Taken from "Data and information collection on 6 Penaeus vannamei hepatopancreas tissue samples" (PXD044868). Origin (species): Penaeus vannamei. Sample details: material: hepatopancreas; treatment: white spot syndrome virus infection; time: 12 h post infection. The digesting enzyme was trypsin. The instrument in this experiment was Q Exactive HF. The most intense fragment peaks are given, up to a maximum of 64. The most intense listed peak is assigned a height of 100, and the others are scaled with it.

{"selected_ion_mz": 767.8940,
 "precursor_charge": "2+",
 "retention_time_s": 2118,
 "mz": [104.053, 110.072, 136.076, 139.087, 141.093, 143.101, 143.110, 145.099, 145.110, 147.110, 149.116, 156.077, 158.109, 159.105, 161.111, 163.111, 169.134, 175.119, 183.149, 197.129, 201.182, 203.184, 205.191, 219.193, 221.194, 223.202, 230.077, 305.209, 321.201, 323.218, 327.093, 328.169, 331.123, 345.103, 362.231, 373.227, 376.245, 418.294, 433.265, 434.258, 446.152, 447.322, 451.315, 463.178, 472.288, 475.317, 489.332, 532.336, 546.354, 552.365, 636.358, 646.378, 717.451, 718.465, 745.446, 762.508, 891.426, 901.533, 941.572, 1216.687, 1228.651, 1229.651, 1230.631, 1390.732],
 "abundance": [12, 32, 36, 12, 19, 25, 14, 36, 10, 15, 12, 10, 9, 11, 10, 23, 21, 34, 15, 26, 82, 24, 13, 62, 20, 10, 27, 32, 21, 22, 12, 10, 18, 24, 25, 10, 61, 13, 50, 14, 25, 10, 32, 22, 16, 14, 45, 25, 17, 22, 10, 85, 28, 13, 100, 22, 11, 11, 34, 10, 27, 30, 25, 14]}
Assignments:
y4: 463.18
b1 +[iTRAQ8plex]-Q: 433.27
b2 +V: 532.34
b3 +N: 646.38
b4 +V: 745.45
b6 +PV: 941.57
y2-H2O: 230.08
y3-NH3: 345.10
y4-NH3: 446.15
a4: 717.45
internal PVM: 328.17
immonium M: 104.05
tag ion: 305.21
Match: [iTRAQ8plex]-QVNVPVMTNND
Posterior probability: 0.99
Modified residues: an iTRAQ 8-plex tag on the N-terminus; Formula: C57[13C]7H107N18[15N]O22S; Calculated monoisotopic mass: 1533.7764 Da; Matched intensity: 30%; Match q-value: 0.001; Taxon: Penaeus vannamei; Residues the ladder does not order: P5-V6, T8-D11